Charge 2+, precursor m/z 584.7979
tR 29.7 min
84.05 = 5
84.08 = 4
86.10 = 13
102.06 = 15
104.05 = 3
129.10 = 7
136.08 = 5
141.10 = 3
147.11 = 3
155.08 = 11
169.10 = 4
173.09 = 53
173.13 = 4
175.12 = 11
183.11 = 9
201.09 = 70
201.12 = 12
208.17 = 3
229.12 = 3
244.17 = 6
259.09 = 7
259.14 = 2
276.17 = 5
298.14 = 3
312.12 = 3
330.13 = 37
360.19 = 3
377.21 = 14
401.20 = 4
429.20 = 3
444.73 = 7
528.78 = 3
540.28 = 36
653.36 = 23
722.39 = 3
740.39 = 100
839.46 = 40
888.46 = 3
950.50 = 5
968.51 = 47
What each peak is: 84.05: Imm-E-H2O, 86.10: Imm-L/I, 102.06: Imm-E, 136.08: Imm-Y, 173.09: a2, 175.12: y1, 201.09: b2, 229.12: internal EV, 259.09: internal EE, 259.14: y2-NH3, 276.17: y2, 312.12: b3-H2O, 330.13: b3, 360.19: y3-NH3, 377.21: y3, 401.20: a4, 429.20: b4, 540.28: y4, 653.36: y5, 740.39: y6, 839.46: y7, 950.50: y8-H2O, 968.51: y8
Candidate peptides:
- AEEVSLYTTR	secure, 99%
Modified residues: none | Elemental formula: C50H81N13O19 | Share of listed intensity explained: 85% | Cleavages seen: 8 of 9 | Neutral mass: 1167.581 Da | Order taken from the database: A1-E2

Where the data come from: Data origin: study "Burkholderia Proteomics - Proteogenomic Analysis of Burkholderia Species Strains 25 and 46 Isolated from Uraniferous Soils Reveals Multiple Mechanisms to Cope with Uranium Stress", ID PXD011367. The specimen is from Burkholderia sp. H5.7(2011). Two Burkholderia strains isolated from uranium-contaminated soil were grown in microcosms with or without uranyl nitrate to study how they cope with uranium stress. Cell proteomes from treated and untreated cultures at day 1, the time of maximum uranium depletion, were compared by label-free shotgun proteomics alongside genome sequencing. Digested with trypsin. Instrument used: Q Exactive.